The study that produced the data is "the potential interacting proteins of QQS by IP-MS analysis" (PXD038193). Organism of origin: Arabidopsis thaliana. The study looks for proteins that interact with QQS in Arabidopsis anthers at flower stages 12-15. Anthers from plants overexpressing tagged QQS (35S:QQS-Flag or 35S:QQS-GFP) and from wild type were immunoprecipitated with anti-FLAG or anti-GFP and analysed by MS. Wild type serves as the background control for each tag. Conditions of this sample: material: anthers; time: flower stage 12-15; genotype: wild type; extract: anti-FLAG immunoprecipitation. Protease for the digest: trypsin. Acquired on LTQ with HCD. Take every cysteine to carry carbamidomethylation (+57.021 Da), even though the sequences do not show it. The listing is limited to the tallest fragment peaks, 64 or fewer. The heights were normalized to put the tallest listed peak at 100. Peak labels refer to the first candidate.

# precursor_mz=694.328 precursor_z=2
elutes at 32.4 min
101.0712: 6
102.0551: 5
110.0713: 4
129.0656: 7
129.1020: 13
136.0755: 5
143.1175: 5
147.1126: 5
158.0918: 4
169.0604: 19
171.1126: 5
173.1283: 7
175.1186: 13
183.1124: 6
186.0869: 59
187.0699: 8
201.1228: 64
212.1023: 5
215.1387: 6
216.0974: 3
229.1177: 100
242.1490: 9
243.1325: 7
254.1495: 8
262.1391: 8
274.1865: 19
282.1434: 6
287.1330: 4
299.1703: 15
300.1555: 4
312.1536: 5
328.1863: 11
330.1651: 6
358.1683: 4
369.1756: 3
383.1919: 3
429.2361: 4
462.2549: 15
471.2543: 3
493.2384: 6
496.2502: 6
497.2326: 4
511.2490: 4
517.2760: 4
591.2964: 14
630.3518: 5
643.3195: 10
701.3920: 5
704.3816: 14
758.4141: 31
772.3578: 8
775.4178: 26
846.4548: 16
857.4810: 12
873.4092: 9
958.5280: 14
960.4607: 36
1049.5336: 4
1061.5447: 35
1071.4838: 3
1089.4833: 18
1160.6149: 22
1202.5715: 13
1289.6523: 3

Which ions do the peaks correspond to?
| m/z | ion |
|---|---|
| 186.0869 | b2 |
| 169.0604 | b2-NH3 |
| 1089.4833 | y9 |
| 299.1703 | b3 |
| 175.1186 | y1 |
| 1202.5715 | y10 |
| 643.3195 | y5 |
| 873.4092 | y7 |
| 772.3578 | y6 |
| 496.2502 | y4 |
| 282.1434 | b3-NH3 |
| 101.0712 | Imm-Q |
| 330.1651 | internal LES |
| 102.0551 | Imm-E |
| 312.1536 | internal LES-H2O |
| 158.0918 | a2 |
| 497.2326 | b5-H2O |

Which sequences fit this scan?
GQLESTEFSFSR [0.99]
Probably co-isolated: VEVTNAAIESLDK (2+, m/z 694.87): y1 147.1126, b2 229.1177, y2 262.1391, b3 328.1863, b4 429.2361, y4 462.2549, y5 591.2964, y6 704.3816, y7 775.4178, y8 846.4548, y10 1061.5447, y11 1160.6149, y12 1289.6523